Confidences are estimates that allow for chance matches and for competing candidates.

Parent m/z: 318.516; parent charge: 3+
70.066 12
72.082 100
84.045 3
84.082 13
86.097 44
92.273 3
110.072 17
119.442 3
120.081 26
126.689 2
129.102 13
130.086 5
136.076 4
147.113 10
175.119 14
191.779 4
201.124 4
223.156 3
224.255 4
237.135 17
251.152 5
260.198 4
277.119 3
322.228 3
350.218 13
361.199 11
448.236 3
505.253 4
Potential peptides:
#1 VHLVGSWR (99%)
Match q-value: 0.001
From protein: NIPSNAP domain-containing protein (SMACR_09107, A0A8S8ZKG7)
Location: 156-163
Taxon: Sordaria macrospora
Fragment matches: immonium V at 72.082, immonium L/I at 86.097, immonium H at 110.072, y1 at 175.119, int. HL-CO at 223.156, b2 at 237.135, int. HL at 251.152, a3 at 322.228, b3 at 350.218, y2 at 361.199, y3 at 448.236, y4 at 505.253

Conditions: This sample is of Sordaria macrospora origin. Experimental condition: material: mycelium, biotin affinity-enriched proteins; medium: Biomalt maize medium. Peptides were generated by digestion with trypsin. The instrument was Q Exactive HF. These are deconvoluted peaks, so an ion of higher charge, the precursor included, can appear at its 1+ m/z.